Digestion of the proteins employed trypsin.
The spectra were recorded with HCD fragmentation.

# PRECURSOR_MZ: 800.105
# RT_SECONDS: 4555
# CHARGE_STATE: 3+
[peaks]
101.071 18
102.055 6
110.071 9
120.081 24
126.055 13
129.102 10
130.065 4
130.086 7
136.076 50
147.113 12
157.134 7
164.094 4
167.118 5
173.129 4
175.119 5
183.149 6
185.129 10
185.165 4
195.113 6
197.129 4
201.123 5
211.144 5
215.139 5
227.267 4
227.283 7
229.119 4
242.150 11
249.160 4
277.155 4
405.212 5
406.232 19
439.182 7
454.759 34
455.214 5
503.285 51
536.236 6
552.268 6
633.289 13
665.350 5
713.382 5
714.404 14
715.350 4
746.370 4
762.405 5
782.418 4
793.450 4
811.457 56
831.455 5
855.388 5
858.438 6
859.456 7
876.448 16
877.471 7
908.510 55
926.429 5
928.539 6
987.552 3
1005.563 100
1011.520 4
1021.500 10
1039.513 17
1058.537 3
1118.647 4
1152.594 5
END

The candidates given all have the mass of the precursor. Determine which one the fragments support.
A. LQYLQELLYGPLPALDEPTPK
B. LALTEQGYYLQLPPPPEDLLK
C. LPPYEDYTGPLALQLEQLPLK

Selected: B, LALTEQGYYLQLPPPPEDLLK.

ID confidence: confident
Peak annotations:
* 1005.563 = y9
* 811.457 = y7
* 908.510 = y8
* 503.285 = y9^2+
* 136.076 = Y immonium
* 454.759 = y8^2+
* 406.232 = y7^2+
* 101.071 = Q immonium
* 1039.513 = b9
* 876.448 = b8
* 714.404 = y6
* 633.289 = PPPPED internal
* 147.113 = y1
* 242.150 = LQ internal
* 129.102 = y1-H2O
* 185.129 = b2
* 1021.500 = b9-H2O
* 439.182 = PPED internal
* 130.086 = y1-NH3
* 157.134 = a2
* 858.438 = b8-H2O
* 183.149 = LP-CO internal
* 536.236 = PPPED internal
* 102.055 = E immonium
* 552.268 = PPEDL internal
* 195.113 = PP internal
* 713.382 = b7
* 1152.594 = b10
* 665.350 = PPEDLL internal
* 211.144 = LP internal
* 201.123 = DL-CO internal
* 762.405 = y20^3+
* 215.139 = LT internal
* 455.214 = PEDL internal
* 167.118 = b2-H2O
* 405.212 = YLQ internal
* 197.129 = LT-H2O internal
* 229.119 = DL internal
* 1118.647 = y10
* 277.155 = YL internal
* 249.160 = YL-CO internal
* 793.450 = y7-H2O
* 1011.520 = a9
* 987.552 = y9-H2O